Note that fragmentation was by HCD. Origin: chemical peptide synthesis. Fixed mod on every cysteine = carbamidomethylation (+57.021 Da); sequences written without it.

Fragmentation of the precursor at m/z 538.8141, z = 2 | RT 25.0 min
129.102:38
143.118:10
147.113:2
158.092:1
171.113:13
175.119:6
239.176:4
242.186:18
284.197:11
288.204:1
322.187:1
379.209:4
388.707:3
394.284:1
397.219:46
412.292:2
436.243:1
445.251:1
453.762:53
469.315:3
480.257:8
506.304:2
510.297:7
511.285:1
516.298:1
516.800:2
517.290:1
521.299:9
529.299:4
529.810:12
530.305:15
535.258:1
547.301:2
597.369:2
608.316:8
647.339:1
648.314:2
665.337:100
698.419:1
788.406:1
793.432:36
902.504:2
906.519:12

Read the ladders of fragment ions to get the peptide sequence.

Precursor m/z = 538.8141, charge = 2+, neutral mass = 1075.614 Da.

From a start of water plus a proton (19.018), the y ions read from the C-terminal end:
y1 175.119: +156.101 = R
y2 322.187: +147.068 = F
y3 379.209: +57.022 = G
y4 480.257: +101.048 = T
y5 608.316: +128.059 = Q
y6 665.337: +57.021 = G
y7 793.432: +128.095 = K
y8 906.519: +113.087 = L/I
Whole peptide (MH+) minus the last y ion: 170.10 = a mass that would fit A + V, or G + L/I

b series, read from the N-terminus, beginning at a proton (1.007):
b2 171.113: +170.106 = a mass that would fit A + V, or G + L/I
b3 284.197: +113.084 = L/I
b4 412.292: +128.095 = K
b5 469.315: +57.023 = G
b6 597.369: +128.054 = Q
b7 698.419: +101.050 = T
b9 902.504: +204.085 = a mass that would fit F + G
Last b ion to whole peptide (MH+, less water): 156.11 = R

Together the steps give [170.106 Da]LKGQTGFR, with each open stretch written as its mass. Leu and Ile weigh the same, so both are written L.

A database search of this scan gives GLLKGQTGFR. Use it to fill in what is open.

170.106 Da is GL, whose residues add up to 170.106.
Calculated mass 1075.614 Da; observed 1075.614 Da.

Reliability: very high
Fragment ions:
m/z 665.34: y6
m/z 453.76: y8++
m/z 397.22: y7++
m/z 793.43: y7
m/z 242.19: internal LK
m/z 530.31: p-NH3++
m/z 171.11: b2
m/z 529.81: p-H2O++
m/z 906.52: y8
m/z 284.20: b3
m/z 143.12: a2
m/z 480.26: y4
m/z 608.32: y5
m/z 175.12: y1
m/z 379.21: y3
m/z 469.32: b5
m/z 388.71: y7-NH3++
m/z 597.37: b6
m/z 412.29: b4
m/z 902.50: b9
m/z 648.31: y6-NH3
m/z 158.09: y1-NH3
m/z 322.19: y2
m/z 698.42: b7
m/z 445.25: y8-NH3++
m/z 394.28: b4-H2O